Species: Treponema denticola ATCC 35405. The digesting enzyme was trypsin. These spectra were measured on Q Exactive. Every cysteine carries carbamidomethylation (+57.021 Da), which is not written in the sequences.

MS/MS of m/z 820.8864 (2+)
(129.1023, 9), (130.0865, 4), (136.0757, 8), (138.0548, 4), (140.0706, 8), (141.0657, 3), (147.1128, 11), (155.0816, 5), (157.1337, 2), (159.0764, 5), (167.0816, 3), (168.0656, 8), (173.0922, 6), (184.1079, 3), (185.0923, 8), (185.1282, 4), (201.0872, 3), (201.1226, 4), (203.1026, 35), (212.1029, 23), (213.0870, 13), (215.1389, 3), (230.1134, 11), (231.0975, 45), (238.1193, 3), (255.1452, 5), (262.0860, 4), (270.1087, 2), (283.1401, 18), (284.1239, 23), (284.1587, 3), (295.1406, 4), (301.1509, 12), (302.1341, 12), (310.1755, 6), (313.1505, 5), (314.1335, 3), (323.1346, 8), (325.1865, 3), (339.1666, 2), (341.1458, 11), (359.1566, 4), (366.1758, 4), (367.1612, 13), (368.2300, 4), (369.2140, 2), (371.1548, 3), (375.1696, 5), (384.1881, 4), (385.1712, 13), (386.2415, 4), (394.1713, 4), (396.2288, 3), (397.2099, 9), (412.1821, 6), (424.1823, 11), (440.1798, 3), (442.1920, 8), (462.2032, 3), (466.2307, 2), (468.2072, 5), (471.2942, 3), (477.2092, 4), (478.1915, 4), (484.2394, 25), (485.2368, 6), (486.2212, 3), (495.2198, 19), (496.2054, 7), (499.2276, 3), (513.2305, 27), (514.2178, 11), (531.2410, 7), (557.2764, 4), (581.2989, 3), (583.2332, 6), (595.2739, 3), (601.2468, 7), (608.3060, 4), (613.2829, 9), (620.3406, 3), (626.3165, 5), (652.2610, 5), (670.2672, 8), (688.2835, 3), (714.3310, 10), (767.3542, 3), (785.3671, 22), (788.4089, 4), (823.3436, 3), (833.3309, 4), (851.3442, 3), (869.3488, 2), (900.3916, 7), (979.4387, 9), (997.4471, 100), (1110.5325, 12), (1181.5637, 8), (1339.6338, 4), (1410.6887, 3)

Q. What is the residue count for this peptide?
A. Length: 16 residues.

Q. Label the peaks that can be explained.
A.
m/z 997.4471: y9
m/z 231.0975: b2
m/z 203.1026: a2
m/z 513.2305: b6-H2O
m/z 484.2394: y4
m/z 284.1239: b3-H2O
m/z 212.1029: internal-AGT-H2O
m/z 785.3671: y7
m/z 213.0870: b2-H2O
m/z 385.1712: internal-PDAT
m/z 302.1341: b3
m/z 1110.5325: y10
m/z 301.1509: internal-AGTA
m/z 341.1458: b4-H2O
m/z 230.1134: internal-AGT
m/z 514.2178: internal-PDATE
m/z 147.1128: y1
m/z 714.3310: y6
m/z 613.2829: y5
m/z 129.1023: y1-H2O
m/z 397.2099: y3
m/z 979.4387: y9-H2O
m/z 1181.5637: y11
m/z 136.0757: Y immonium
m/z 442.1920: b5-H2O
m/z 531.2410: b6
m/z 601.2468: internal-PDATES
m/z 900.3916: y8
m/z 310.1755: y2
m/z 173.0922: internal-TA
m/z 159.0764: internal-GT
m/z 626.3165: b7-H2O
m/z 155.0816: internal-TA-H2O
m/z 1339.6338: y13
m/z 359.1566: b4
m/z 185.1282: internal-AI
m/z 130.0865: y1-NH3
m/z 141.0657: internal-GT-H2O
m/z 201.0872: internal-EA
m/z 767.3542: y7-H2O
m/z 595.2739: y5-H2O
m/z 499.2276: y9(2+)
m/z 466.2307: y4-H2O
m/z 157.1337: internal-AI-CO

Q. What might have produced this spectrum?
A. TEAGTAIPDATESSYK
ID confidence: 0.99

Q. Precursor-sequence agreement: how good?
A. Computed m/z 820.8861, giving +0.3 ppm error.

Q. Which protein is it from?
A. Conserved domain protein (TDE_2566, Q73JZ9), residues 465 to 480.

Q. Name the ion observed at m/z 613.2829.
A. m/z 613.2829, ion y5, the last 5 residues (ESSYK), charge 1+.

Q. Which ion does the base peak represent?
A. m/z 997.4471: y9, the last 9 residues (PDATESSYK), charge 1+.